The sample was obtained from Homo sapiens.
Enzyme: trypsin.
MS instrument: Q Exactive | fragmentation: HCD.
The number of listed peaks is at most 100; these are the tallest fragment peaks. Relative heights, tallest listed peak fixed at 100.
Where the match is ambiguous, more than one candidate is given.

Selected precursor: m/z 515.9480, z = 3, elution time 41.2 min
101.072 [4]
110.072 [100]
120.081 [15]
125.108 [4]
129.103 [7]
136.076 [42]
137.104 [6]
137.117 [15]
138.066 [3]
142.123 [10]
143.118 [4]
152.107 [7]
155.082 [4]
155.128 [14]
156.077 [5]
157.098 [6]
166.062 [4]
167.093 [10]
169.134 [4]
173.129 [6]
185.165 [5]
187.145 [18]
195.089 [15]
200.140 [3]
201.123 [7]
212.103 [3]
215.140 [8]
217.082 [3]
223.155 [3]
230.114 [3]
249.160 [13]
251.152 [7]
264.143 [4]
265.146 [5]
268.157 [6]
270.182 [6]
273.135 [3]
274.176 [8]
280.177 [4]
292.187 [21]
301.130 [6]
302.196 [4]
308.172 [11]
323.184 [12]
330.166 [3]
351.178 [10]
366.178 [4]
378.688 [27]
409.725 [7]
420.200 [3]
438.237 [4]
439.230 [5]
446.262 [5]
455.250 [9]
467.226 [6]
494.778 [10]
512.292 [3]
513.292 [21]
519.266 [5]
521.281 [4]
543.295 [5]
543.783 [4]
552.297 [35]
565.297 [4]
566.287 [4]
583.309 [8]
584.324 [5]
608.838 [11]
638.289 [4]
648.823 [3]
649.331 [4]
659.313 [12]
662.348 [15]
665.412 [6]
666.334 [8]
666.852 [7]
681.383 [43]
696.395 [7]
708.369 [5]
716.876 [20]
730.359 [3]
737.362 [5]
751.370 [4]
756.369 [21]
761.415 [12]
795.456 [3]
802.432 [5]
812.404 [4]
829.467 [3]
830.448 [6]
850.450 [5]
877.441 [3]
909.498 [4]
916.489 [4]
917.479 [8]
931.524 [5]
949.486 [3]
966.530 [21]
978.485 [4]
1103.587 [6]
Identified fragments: [(110.072, "Imm-H"), (136.076, "Imm-Y"), (552.297, "y9^2+"), (966.530, "y8"), (292.187, "y2"), (716.876, "y12^2+"), (187.145, "a2"), (137.117, "y1-18"), (155.128, "y1"), (608.838, "y10^2+"), (308.172, "internal IHG"), (455.250, "y3"), (215.140, "b2"), (274.176, "y2-18"), (583.309, "y4"), (696.395, "y5"), (1103.587, "y9"), (467.226, "internal TDIH"), (850.450, "b8"), (708.369, "y12-17^2+"), (366.178, "internal DIH"), (543.783, "y9-17^2+"), (909.498, "y7"), (566.287, "y4-17"), (751.370, "b7"), (565.297, "y4-18"), (101.072, "Imm-Q"), (330.166, "b3"), (795.456, "y6")]
Rank 1: LTDIHGNVLQYHK(+8) - firm, 99%
Molecular formula: C63[13C]6H108N18[15N]2O20; Calculated mass: 1544.8191 Da; Precursor mass error: +2.0 ppm; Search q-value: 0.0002; Source protein: 3'(2'),5'-bisphosphate nucleotidase 1 (BPNT1, O95861); Location: 262-274; Taxon: Homo sapiens